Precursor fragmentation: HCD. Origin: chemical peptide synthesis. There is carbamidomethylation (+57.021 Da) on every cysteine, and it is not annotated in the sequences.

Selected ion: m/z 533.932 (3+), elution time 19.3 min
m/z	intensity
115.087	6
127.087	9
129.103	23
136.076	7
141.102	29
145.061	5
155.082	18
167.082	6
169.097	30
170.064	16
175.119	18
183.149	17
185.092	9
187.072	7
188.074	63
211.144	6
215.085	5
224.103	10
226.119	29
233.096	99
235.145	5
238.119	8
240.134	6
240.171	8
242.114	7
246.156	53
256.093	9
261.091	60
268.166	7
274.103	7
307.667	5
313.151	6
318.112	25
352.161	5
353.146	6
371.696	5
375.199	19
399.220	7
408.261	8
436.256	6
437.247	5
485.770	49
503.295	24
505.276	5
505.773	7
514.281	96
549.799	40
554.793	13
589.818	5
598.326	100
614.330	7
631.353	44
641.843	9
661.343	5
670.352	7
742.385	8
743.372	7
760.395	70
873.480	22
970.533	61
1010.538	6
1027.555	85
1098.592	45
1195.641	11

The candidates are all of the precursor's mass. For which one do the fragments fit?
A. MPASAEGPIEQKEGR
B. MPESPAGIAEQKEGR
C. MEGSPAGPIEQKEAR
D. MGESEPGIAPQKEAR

MEGSPAGPIEQKEAR, listed as C. Matches among the b and y ions: 1 for A, 1 for B, 20 for C and 9 for D.

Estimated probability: 99%
Matched peaks:
mz,ion
175.12,y(1)
246.16,y(2)
375.20,y(3)
503.30,y(4)
631.35,y(5)
760.40,y(6)
873.48,y(7)
437.25,y(7)++
970.53,y(8)
485.77,y(8)++
1027.56,y(9)
514.28,y(9)++
1098.59,y(10)
549.80,y(10)++
1195.64,y(11)
598.33,y(11)++
641.84,y(12)++
670.35,y(13)++
261.09,b(2)
318.11,b(3)
614.33,y(5)-NH3
307.67,y(5)-NH3++
742.39,y(6)-H2O
743.37,y(6)-NH3
371.70,y(6)-H2O++
505.28,y(9)-H2O++
505.77,y(9)-NH3++
589.82,y(11)-NH3++
661.34,y(13)-H2O++
233.10,a(2)
127.09,int. GP-CO
141.10,int. PA-CO
145.06,int. GS
155.08,int. GP
167.08,int. SP-H2O
169.10,int. PA
183.15,int. PI-CO
185.09,int. SP
187.07,int. EG
211.14,int. PI
224.10,int. GSP-H2O
226.12,int. PAG
242.11,int. GSP
256.09,int. EGS-H2O
268.17,int. GPI
274.10,int. EGS
313.15,int. GSPA
436.26,int. PAGPI